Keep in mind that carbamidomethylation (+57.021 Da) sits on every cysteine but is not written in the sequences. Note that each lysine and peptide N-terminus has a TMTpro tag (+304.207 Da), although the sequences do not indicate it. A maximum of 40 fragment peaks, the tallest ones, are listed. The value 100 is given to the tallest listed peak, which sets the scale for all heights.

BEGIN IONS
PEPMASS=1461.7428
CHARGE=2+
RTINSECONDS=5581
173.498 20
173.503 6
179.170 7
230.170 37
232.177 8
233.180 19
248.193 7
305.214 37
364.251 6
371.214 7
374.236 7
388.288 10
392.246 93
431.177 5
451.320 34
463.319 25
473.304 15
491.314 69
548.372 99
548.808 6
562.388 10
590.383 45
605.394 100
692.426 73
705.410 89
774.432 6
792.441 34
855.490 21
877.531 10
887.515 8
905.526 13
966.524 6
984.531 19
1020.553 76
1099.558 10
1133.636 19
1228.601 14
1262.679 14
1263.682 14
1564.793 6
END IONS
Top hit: SVVDSLDIESMTIEDEYSGPK (almost certain)
Mods: only the fixed ones
Error: -0.1 ppm
Bonds covered: 17 of 20
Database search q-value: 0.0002
Neutral mass: 2921.471 Da
Stretches of unproven order: S10-I13
Fragment assignments:
ion	m/z
cleaved tag	305.214
a1	364.251
b1	392.246
internal-DSLD	431.177
y1	451.320
a2	463.319
b2-H2O	473.304
b2	491.314
y2	548.372
a3	562.388
b3	590.383
y3	605.394
y4	692.426
b4	705.410
b5-H2O	774.432
b5	792.441
y5	855.490
a6	877.531
b6-H2O	887.515
b6	905.526
y6-H2O	966.524
y6	984.531
b7	1020.553
y7	1099.558
b8	1133.636
y8	1228.601
b9	1262.679
b9 iso1	1263.682

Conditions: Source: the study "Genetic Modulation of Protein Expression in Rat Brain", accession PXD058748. Material from Rattus norvegicus was analysed. Sample details: material: whole brain. Protease used: trypsin. Which instrument and fragmentation? Orbitrap Fusion and HCD.